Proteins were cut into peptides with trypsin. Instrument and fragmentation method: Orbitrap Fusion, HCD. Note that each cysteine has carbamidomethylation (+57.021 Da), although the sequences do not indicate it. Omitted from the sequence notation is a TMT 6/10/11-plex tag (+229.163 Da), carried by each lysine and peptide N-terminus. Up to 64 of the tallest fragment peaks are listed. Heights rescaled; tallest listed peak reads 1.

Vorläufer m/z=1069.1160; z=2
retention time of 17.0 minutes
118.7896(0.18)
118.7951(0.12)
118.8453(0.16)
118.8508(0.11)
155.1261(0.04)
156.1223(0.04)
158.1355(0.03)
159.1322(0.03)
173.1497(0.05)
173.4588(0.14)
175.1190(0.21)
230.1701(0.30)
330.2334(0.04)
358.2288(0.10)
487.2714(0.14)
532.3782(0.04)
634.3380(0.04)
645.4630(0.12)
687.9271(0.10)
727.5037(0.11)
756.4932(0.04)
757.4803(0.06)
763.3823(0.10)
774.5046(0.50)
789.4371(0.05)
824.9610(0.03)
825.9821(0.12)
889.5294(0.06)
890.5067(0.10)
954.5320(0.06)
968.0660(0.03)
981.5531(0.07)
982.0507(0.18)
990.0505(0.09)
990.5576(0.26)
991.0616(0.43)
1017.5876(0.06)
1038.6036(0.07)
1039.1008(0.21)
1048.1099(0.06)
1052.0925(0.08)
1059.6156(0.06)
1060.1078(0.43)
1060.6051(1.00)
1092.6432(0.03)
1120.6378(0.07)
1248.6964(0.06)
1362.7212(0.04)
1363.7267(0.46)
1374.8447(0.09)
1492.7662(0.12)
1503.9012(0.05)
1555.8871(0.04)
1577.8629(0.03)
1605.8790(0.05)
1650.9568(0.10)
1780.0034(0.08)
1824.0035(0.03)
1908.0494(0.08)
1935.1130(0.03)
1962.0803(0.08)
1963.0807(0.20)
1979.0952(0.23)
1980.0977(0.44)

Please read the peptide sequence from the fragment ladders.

With a charge of 2+, the precursor at m/z 1069.1160 amounts to 2136.217 Da as a neutral molecule.

y-ion ladder, read starting at the C-terminus, from H2O plus a proton (19.018):
y1 175.1190: +156.1012 = R
y2 532.3782: +357.2592 = K(+229.16)
y3 645.4630: +113.0848 = L/I
y4 774.5046: +129.0416 = E
y5 889.5294: +115.0248 = D
y6 1017.5876: +128.0582 = Q
y7 1374.8447: +357.2571 = K(+229.16)
y8 1503.9012: +129.0565 = E
y9 1650.9568: +147.0556 = F
y10 1780.0034: +129.0466 = E
Remainder from the last y ion to MH+: 357.22 = Q with the terminal +229.16

b series | from N-terminus | start H+ (1.007):
b1 358.2288: +357.2215 = Q with the terminal +229.16
b2 487.2714: +129.0426 = E
b3 634.3380: +147.0666 = F
b4 763.3823: +129.0443 = E
b5 1120.6378: +357.2555 = K(+229.16)
b6 1248.6964: +128.0586 = Q
b7 1363.7267: +115.0303 = D
b8 1492.7662: +129.0395 = E
End of the b ladder to MH+ - H2O: 626.45 = a gap (residues unknown)

It matches QEFEKQDELKR, which is 2136.215 Da by calculation. The steps do not tell L from I, so the letters chosen there are not shown by the ladders.

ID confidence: 99%
Ion assignments: 175.1190 [y1]; 532.3782 [y2]; 645.4630 [y3]; 774.5046 [y4]; 889.5294 [y5]; 1017.5876 [y6]; 1374.8447 [y7]; 687.9271 [y7(2+)]; 1503.9012 [y8]; 1650.9568 [y9]; 825.9821 [y9(2+)]; 1780.0034 [y10]; 890.5067 [y10(2+)]; 358.2288 [b1]; 487.2714 [b2]; 634.3380 [b3]; 763.3823 [b4]; 1120.6378 [b5]; 1248.6964 [b6]; 1363.7267 [b7]; 1492.7662 [b8]; 982.0507 [b10(2+)]; 756.4932 [y4-H2O]; 757.4803 [y4-NH3]; 330.2334 [a1]; 1092.6432 [a5]; 1060.1078 [precursor-H2O(2+)]; 1060.6051 [precursor-NH3(2+)]; 230.1701 [cleaved tag]